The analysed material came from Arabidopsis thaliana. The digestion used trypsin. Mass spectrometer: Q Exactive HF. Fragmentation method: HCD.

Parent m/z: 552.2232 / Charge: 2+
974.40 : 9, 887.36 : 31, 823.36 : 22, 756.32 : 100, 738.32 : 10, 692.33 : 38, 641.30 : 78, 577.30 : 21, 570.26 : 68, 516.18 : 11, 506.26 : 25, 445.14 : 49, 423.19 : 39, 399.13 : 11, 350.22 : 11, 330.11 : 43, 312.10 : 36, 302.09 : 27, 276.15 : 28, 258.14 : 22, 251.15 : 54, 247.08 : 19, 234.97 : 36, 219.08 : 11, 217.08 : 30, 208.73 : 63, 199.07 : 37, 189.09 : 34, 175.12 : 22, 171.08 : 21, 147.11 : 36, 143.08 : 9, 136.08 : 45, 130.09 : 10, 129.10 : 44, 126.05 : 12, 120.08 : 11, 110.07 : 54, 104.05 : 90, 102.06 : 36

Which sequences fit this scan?
- ESMDAFM[Oxidation]EK	99%

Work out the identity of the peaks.
a1 102.06
M immonium 104.05
F immonium 120.08
y1-H2O 129.10
y1-NH3 130.09
y1 147.11
a2 189.09
b2-H2O 199.07
b2 217.08
int(SM) 219.08
int(MD) 247.08
y2-H2O 258.14
y2 276.15
b3-H2O 330.11
y3 423.19
b4-H2O 445.14
y4-CH4SO 506.26
b5-H2O 516.18
y4 570.26
y5-CH4SO 577.30
y5 641.30
y6-CH4SO 692.33
y6-H2O 738.32
y6 756.32
y7-CH4SO 823.36
y7 887.36
y8 974.40